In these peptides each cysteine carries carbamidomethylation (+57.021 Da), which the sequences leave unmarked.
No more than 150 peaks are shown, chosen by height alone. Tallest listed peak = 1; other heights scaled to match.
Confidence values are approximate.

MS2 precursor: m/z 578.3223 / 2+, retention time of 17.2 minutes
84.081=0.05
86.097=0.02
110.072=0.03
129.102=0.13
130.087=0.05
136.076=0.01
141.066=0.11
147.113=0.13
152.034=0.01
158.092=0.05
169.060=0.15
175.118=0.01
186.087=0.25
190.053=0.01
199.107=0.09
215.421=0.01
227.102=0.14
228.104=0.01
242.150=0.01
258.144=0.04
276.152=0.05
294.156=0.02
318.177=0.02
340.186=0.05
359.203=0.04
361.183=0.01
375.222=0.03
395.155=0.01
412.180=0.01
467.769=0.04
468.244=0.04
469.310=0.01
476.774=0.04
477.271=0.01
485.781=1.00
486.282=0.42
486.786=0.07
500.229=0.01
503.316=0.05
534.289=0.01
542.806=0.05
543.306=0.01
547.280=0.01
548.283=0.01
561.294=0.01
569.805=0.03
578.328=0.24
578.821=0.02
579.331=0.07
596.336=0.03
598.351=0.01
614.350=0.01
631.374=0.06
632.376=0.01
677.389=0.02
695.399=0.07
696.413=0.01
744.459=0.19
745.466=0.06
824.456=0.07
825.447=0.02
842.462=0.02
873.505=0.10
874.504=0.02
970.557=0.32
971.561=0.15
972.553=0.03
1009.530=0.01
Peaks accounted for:
84.081,immonium K-NH3
86.097,immonium L/I
129.102,y1-H2O
130.087,y1-NH3
147.113,y1
158.092,a2
169.060,b2-NH3
186.087,b2
199.107,int PE-CO
227.102,int PE
228.104,int PE isotope
242.150,int LQ
258.144,y2-H2O
276.152,y2
340.186,int PEL
375.222,y3
395.155,b4-NH3
412.180,b4
468.244,int PELQ
469.310,int LQKV
476.774,y8-H2O^2
477.271,y8-H2O^2 isotope
485.781,y8^2
486.282,y8^2 isotope
486.786,y8^2 2nd isotope
503.316,y4
534.289,y9-NH3^2
542.806,y9^2
543.306,y9^2 isotope
569.805,prec-NH3^2
596.336,int PELQK
614.350,y5-NH3
631.374,y5
632.376,y5 isotope
744.459,y6
745.466,y6 isotope
873.505,y7
874.504,y7 isotope
970.557,y8
971.561,y8 isotope
1009.530,b9
Interpretation: ANPELQKVEK - very strong
Mods: none
Formula: C50H86N14O17
Intensity explained: 81%
Bond coverage: 9 of 9
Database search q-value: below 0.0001
From protein: Large ribosomal subunit protein uL18 (A0A7M7GB40)
Location: 249-258
Precursor neutral mass: 1154.630 Da

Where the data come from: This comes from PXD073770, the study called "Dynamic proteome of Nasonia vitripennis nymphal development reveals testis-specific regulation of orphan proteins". The biological material was derived from Nasonia vitripennis. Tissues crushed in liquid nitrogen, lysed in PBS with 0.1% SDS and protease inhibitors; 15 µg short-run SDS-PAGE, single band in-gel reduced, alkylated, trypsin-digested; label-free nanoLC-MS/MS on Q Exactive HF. Digestion of the proteins employed trypsin. These spectra were measured on Q Exactive HF.